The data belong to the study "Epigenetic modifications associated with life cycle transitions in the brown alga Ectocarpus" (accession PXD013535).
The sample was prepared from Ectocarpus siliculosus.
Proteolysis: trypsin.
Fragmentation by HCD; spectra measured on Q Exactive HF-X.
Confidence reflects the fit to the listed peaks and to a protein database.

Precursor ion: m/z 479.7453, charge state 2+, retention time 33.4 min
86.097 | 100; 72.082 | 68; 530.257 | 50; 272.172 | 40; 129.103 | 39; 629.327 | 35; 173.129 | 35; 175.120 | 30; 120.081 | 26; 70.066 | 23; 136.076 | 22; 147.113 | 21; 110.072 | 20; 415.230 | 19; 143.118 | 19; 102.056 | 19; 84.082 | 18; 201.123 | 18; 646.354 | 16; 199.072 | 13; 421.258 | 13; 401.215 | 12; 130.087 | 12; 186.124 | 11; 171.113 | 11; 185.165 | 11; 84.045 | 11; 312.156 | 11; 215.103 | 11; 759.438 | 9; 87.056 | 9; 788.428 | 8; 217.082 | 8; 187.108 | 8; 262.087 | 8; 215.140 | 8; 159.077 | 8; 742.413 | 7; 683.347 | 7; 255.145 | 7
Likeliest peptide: ESLVEEPR (near certain, 99%)
PTMs: none
Monoisotopic mass: 957.4767 Da
Backbone bonds with an ion: 6 of 7
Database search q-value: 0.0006
Protein: Uncharacterized protein (Esi_0455_0006, D7G1P7)
Species: Ectocarpus siliculosus
Measured neutral mass: 957.476 Da
Fragment assignments: immonium P at 70.066, immonium V at 72.082, immonium E-H2O at 84.045, immonium L/I at 86.097, a1 at 102.056, internal SL-CO at 173.129, y1 at 175.120, b2-H2O at 199.072, internal SL at 201.123, b2 at 217.082, y2-NH3 at 255.145, y2 at 272.172, b3-H2O at 312.156, y3 at 401.215, y4 at 530.257, y5 at 629.327, y6 at 742.413